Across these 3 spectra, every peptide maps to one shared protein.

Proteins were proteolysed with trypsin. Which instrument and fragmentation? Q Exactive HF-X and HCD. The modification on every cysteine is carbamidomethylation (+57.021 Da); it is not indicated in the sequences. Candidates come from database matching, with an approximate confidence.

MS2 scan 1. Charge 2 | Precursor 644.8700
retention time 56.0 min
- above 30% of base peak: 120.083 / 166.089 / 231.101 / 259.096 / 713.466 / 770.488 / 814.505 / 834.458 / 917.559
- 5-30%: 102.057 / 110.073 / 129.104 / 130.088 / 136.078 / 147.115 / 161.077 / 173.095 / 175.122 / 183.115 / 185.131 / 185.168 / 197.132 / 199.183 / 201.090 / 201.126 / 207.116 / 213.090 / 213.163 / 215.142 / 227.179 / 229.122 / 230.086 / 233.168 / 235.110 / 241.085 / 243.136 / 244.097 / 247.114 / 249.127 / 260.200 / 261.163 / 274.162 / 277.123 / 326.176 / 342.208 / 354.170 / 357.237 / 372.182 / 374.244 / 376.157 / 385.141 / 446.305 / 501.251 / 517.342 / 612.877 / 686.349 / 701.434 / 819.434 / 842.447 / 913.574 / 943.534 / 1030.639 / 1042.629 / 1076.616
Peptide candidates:
* EEIFGPVASVIK	secure, 99%
Matched peaks: y1 (147.115) | y2 (260.200) | y4 (446.305) | y5 (517.342) | y7 (713.466) | y7++ (357.237) | y8 (770.488) | y9 (917.559) | y10 (1030.639) | b2 (259.096) | b3 (372.182) | y1-H2O (129.104) | y1-NH3 (130.088) | b2-H2O (241.085) | b3-H2O (354.170) | a1 (102.057) | a2 (231.101) | int. VI-CO (185.168) | int. PV (197.132) | int. VI (213.163) | int. EI-CO (215.142) | int. IF-CO (233.168) | int. EI (243.136) | int. IF (261.163) | imm F (120.083)

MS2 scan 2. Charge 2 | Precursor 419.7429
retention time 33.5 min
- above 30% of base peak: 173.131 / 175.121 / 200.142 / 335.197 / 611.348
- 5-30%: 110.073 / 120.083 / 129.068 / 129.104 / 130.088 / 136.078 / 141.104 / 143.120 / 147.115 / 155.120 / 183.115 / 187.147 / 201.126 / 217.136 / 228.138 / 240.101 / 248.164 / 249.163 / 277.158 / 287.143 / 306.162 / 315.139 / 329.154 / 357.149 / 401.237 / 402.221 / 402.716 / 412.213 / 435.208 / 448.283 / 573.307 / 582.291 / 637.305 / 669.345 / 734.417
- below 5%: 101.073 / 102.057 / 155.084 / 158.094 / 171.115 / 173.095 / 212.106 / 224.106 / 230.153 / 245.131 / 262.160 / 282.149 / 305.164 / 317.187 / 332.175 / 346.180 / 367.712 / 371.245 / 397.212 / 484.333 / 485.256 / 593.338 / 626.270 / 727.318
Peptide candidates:
* NIYISTK	secure, 99%
Matched peaks: y1 (147.115) | y2 (248.164) | y3 (335.197) | y4 (448.283) | y5 (611.348) | b2 (228.138) | y1-H2O (129.104) | y1-NH3 (130.088) | y2-H2O (230.153) | y3-H2O (317.187) | y5-H2O (593.338) | b5-H2O (573.307) | a2 (200.142) | int. IS-CO (173.131) | int. IS-H2O (183.115) | int. IS (201.126) | int. IY-CO (249.163) | int. IY (277.158) | imm Y (136.078)

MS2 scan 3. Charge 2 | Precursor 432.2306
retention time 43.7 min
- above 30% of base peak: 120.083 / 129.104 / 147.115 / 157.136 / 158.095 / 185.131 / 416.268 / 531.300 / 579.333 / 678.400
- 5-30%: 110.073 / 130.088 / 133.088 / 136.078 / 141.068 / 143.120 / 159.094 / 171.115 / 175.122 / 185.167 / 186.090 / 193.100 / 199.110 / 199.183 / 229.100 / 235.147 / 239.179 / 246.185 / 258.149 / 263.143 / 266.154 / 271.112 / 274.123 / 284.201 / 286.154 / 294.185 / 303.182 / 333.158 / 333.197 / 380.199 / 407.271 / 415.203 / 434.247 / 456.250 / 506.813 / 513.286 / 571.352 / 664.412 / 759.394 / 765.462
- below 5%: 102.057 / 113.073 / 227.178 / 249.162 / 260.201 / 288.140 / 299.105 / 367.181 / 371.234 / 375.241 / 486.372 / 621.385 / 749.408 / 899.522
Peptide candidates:
* NAFPTWK	secure, 99%
Matched peaks: y1 (147.115) | y2 (333.197) | y3 (434.247) | y4 (531.300) | y4++ (266.154) | y6 (749.408) | b2 (186.090) | b3 (333.158) | y1-H2O (129.104) | y1-NH3 (130.088) | y4-H2O (513.286) | a2 (158.095) | imm F (120.083) | imm W (159.094)

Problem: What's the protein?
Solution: Putative aldehyde dehydrogenase AldA (BTBSAS_90104, A0A1D2JTI4, Brochothrix thermosphacta).

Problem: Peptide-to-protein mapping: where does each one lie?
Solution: NAFPTWK (57-63), EEIFGPVASVIK (386-397), NIYISTK (478-484).

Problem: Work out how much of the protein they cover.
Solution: 5% of the sequence (26 out of 491 residues).